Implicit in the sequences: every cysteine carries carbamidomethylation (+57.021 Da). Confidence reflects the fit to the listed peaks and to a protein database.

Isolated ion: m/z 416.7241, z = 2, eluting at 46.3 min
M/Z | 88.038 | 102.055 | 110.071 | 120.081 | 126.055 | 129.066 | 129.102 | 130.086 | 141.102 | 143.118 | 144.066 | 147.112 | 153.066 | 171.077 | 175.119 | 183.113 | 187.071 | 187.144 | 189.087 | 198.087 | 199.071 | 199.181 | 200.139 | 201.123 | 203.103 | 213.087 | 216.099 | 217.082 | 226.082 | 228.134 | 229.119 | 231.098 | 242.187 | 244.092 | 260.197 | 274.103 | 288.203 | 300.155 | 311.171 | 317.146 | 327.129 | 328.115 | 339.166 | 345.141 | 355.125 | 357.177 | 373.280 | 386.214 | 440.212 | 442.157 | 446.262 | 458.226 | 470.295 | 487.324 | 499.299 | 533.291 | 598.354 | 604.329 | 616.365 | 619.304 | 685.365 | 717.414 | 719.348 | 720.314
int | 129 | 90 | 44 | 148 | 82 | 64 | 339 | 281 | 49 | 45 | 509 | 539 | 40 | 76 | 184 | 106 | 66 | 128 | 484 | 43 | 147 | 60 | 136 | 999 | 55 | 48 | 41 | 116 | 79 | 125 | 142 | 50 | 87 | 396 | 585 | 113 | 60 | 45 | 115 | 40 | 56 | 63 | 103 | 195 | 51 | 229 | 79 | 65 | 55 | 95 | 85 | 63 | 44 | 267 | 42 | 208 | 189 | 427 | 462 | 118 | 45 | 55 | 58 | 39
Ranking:
1) DTENILK [90%]
PTMs: none; Mass error: -0.2 ppm; Explained intensity: 47%; Measured neutral mass: 831.434 Da; Order taken from the database: none
Marked peaks:
88.04: a1
102.06: imm E
129.10: y1-H2O
130.09: y1-NH3
147.11: y1
189.09: a2
199.07: b2-H2O
217.08: b2
242.19: y2-H2O
260.20: y2
327.13: int. TEN-H2O
328.12: b3-H2O
339.17: int. ENI-H2O
345.14: int. TEN
357.18: int. ENI
373.28: y3
442.16: b4-H2O
458.23: int. TENI
470.30: y4-NH3
487.32: y4
598.35: y5-H2O
616.37: y5
717.41: y6

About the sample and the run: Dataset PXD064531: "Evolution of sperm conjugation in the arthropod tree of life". Sample details: organism: Cuerna striata; material: spermatostyles (pooled from several males); extract: SDS-PAGE gel slice, in-gel tryptic digest; fraction: gel slice 2. Peptides were generated by digestion with trypsin. Acquisition instrument: Orbitrap Fusion Lumos.